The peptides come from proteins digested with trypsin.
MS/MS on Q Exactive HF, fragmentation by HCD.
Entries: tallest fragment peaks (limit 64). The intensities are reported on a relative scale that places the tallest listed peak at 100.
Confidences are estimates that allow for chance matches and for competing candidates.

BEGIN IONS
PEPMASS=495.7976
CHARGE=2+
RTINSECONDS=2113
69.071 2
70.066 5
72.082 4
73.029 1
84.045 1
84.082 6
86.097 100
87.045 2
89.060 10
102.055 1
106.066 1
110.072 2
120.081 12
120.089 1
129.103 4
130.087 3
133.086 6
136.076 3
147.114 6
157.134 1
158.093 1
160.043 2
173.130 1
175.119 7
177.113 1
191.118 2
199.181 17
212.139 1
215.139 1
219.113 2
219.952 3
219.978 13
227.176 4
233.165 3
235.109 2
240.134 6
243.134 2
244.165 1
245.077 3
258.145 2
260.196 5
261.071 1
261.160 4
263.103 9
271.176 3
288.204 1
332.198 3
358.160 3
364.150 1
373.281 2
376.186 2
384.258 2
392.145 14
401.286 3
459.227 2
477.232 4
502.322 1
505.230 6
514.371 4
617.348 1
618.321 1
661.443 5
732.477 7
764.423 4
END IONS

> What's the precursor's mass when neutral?
Neutral mass = 2 × (m/z − 1.00728) = 989.581 Da.

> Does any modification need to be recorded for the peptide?
No, none to report.

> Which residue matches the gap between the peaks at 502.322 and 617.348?
Delta = 115.026; match: aspartate (D) (residue mass 115.027).

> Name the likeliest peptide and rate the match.
LLFDEIIK
Match confidence: 0.99
Alternatives: none in contention

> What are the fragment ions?
immonium E-H2O: 84.045
immonium K-NH3: 84.082
immonium L/I: 86.097
immonium E: 102.055
immonium F: 120.081
y1-H2O: 129.103
y1-NH3: 130.087
y1: 147.114
a2: 199.181
internal EI-CO: 215.139
b2: 227.176
internal LF-CO: 233.165
internal FD-CO: 235.109
internal EI: 243.134
internal DE: 245.077
y2: 260.196
internal LF: 261.160
internal FD: 263.103
internal DEI: 358.160
y3: 373.281
internal LFD: 376.186
internal FDE: 392.145
y4: 502.322
internal LFDE: 505.230
y5: 617.348
b5: 618.321
y6: 764.423